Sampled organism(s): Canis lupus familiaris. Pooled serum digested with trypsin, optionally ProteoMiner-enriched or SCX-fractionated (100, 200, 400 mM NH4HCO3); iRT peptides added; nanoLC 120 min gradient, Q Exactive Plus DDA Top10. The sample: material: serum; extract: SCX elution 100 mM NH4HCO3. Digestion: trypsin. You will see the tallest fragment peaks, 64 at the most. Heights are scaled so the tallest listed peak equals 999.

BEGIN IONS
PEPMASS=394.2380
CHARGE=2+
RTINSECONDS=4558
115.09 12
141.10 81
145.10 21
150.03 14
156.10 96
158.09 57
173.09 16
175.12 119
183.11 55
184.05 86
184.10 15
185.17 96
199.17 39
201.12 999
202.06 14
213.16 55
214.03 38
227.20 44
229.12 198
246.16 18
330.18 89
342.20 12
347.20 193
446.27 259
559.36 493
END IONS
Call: DILVTAR
Reliability: 99%
Alternative assignments: none
Intensity explained: 84%; Cleavages seen: 5 of 6; Residues the ladder does not order: D1-I2
Ions assigned: int. TA-CO 145.10 | y1-NH3 158.09 | int. TA 173.09 | y1 175.12 | int. LV-CO 185.17 | a2 201.12 | int. LV 213.16 | b2 229.12 | y2 246.16 | y3-NH3 330.18 | b3 342.20 | y3 347.20 | y4 446.27 | y5 559.36